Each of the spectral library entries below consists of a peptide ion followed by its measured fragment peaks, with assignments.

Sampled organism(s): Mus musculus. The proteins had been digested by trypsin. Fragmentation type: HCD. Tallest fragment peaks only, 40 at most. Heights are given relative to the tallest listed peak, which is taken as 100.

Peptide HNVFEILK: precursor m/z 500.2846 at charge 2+
102.06 6 imm(E)
110.07 100 imm(H)
120.08 50 imm(F)
129.10 43 y1-H2O
130.07 4
130.09 38 y1-NH3
136.08 9
147.11 43 y1
159.09 14
186.12 5 internal NV-CO
207.09 12
214.12 10 internal NV
219.15 6 internal VF-CO
221.13 8
235.08 7 b2-NH3
247.11 4
247.14 5 internal VF
252.11 32 b2
260.20 15 y2
262.14 4
266.67 4
277.12 11 internal FE
294.18 11
333.17 12 b3-H2O
340.21 7
351.18 17 b3
361.19 6 internal NVF
373.28 5 y3
376.19 7 internal VFE
390.20 5 internal FEI
431.20 21
490.23 9 internal NVFE
498.25 10 b4
599.29 4 a5
627.29 32 b5
629.30 5
657.30 7
712.38 5 a6
740.37 10 b6
862.50 6 y7
Chance of being right: 99%

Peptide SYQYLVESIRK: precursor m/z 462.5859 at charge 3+
101.07 13 imm(Q)
102.06 5 imm(E)
110.07 9
120.08 17
129.10 16 y1-H2O
130.09 8 y1-NH3
136.08 71 imm(Y)
147.11 8 y1
160.08 6
167.06 11
178.09 14
185.17 6
187.14 9
201.12 5 internal SI
223.11 100 a2
246.12 12
247.11 14
249.16 14 internal YL-CO
251.10 7 b2
264.13 12 internal YQ-CO
274.12 9
277.15 7 internal YL
292.13 11 internal YQ
359.03 61
375.24 8
379.16 6 b3
387.20 5
388.19 6
429.09 13
486.27 6 internal ESIR
495.28 5
503.33 23 y4
504.28 12
559.32 8 y9-H2O²⁺
603.35 8
632.37 35 y5
716.43 6
731.44 29 y6
844.53 18 y7
1007.59 6 y8
Chance of being right: 99%

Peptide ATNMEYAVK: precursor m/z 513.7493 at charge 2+
100.08 85
102.06 12 imm(E)
104.05 16 imm(M)
110.06 31
110.07 20
120.08 11
127.09 34
129.10 70 y1-H2O
130.09 51 y1-NH3
136.08 26 imm(Y)
145.10 100 a2
147.11 80 y1
155.08 28 b2-H2O
170.09 22
173.09 52 b2
187.14 11
216.10 23 internal TN
218.10 18 internal NM-CO
226.08 14
235.11 24 internal YA
246.09 37 internal NM
246.18 51 y2
261.09 20 internal ME
269.12 14 b3-H2O
287.13 12 b3
293.11 12 internal EY
317.22 47 y3
341.08 11
364.15 27 internal EYA
375.13 43 internal NME
424.15 21 internal MEY
480.28 74 y4
495.19 15 internal MEYA
538.20 14 internal NMEY
591.31 11 y5-H2O
609.23 17
609.32 45 y5
740.36 38 y6
837.38 20 y7-NH3
854.41 43 y7
Chance of being right: 99%

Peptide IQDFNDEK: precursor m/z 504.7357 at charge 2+
101.07 45 imm(Q)
102.06 10 imm(E)
110.07 7
115.09 10
120.08 57 imm(F)
129.07 9
129.10 100 y1-H2O
130.09 40 y1-NH3
131.12 53
135.85 8
136.08 33
147.11 39 y1
149.02 7
167.06 18
172.11 30
200.10 8
204.13 28
208.10 20
225.12 11 b2-NH3
227.07 7
230.08 9 internal ND
235.11 27
240.13 7
241.08 8
242.15 21 b2
244.09 9 internal QD
244.17 32
258.14 54 y2-H2O
276.16 47 y2
317.22 7
353.67 9
377.14 7 internal DFN
391.18 26 y3
419.00 22
439.19 8 y7-H2O²⁺
602.22 10
652.29 26 y5
767.32 34 y6
878.35 41 y7-NH3
895.38 9 y7
Chance of being right: 99%